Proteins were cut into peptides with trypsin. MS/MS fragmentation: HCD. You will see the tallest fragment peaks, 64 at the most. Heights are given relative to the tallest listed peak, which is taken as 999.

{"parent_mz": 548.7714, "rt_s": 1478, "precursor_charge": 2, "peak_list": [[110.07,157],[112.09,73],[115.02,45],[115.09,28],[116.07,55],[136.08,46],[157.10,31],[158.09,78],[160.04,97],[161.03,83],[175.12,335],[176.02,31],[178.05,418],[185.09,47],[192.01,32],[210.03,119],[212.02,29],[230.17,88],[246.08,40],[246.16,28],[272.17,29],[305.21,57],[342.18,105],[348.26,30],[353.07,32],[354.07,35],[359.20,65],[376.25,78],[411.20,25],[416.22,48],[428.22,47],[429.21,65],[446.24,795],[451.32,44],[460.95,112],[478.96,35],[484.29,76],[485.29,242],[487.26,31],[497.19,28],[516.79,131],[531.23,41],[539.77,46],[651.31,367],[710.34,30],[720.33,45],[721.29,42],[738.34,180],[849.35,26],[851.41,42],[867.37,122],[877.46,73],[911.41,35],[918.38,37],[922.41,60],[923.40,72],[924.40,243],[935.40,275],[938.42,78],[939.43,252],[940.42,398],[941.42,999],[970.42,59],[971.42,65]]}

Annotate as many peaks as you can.
112.09: imm(R-NH3), 158.09: y1-NH3, 175.12: y1, 305.21: cleaved tag, 342.18: y3-NH3, 348.26: a1, 359.20: y3, 376.25: b1, 428.22: y4-H2O, 429.21: y4-NH3, 446.24: y4, 539.77: precursor-H2O^2, 651.31: b3, 710.34: a4, 720.33: b4-H2O, 721.29: y6, 738.34: b4

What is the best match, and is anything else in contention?
[TMTpro]-AC[Carbamidomethyl]DSPSR (prob. 95%)

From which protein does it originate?
TBC1 domain family member 1 (Tbc1d1, Q60949, Mus musculus), residues 762 to 768.

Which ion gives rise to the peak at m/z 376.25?
m/z 376.25 is due to b1, that is, the first residue (A), charge 1+.

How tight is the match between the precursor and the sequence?
The calculated m/z equals 548.7725; accordingly, the error equals -1.9 ppm.